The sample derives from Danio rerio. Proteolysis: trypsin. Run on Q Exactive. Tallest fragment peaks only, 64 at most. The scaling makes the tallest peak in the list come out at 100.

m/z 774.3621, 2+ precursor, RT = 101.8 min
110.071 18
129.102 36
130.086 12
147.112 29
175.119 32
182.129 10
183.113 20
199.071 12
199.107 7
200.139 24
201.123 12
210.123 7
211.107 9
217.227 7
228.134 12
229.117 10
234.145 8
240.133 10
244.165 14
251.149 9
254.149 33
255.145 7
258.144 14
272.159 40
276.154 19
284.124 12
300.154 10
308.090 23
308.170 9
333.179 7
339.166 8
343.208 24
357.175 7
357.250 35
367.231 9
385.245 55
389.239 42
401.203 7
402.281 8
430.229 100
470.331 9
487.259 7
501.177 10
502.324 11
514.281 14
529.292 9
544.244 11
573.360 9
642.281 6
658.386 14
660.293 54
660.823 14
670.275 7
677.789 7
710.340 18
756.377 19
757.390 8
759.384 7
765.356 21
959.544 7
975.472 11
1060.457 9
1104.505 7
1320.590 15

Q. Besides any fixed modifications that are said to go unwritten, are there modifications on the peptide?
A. None.

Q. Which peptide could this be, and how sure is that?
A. QVESEDTTEVPGEK (good)

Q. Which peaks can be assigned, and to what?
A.
y4: 430.229
y1-H2O: 129.102
int(VPG): 254.149
y1: 147.112
a2: 200.139
parent-H2O^2: 765.356
y2: 276.154
y13^2: 710.340
y12: 1320.590
y2-H2O: 258.144
int(PGE): 284.124
y1-NH3: 130.086
b2: 228.134
y10-NH3^2: 544.244
y9: 975.472
b2-NH3: 211.107
y5: 529.292
b3-H2O: 339.166
b3: 357.175
b2-H2O: 210.123
y7: 759.384
y10: 1104.505
b6-H2O: 670.275
y3: 333.179